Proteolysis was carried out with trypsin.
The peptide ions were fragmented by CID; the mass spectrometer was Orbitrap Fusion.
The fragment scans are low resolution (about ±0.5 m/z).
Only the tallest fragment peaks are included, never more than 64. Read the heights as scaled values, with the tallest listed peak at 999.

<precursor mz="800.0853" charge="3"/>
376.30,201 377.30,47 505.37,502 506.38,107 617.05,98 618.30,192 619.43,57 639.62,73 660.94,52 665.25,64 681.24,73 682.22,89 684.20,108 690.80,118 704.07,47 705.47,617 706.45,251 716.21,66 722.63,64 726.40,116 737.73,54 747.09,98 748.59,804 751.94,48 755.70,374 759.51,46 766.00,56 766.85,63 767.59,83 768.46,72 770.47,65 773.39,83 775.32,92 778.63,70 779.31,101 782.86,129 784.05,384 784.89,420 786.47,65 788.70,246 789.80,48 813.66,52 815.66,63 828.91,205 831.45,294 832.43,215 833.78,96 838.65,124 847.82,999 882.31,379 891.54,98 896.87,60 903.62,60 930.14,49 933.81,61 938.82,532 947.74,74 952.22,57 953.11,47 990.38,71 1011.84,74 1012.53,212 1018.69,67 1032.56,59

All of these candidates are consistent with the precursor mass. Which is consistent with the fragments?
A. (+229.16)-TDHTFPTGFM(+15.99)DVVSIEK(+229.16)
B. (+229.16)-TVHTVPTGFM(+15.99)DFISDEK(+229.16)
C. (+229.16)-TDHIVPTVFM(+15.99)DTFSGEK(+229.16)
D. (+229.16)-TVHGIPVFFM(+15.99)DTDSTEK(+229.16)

A fits best.

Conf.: very high, 99%
Interpreted peaks:
y1: 376.30
y2: 505.37
y3: 618.30
y4: 705.47
y6: 903.62
y7: 1018.69
y12++: 784.89
b5: 831.45
b10++: 690.80
b11++: 748.59
b13++: 847.82
y5-H2O: 786.47
b13-H2O++: 838.65
y1 iso1: 377.30
y2 iso1: 506.38
y3 iso1: 619.43
y4 iso1: 706.45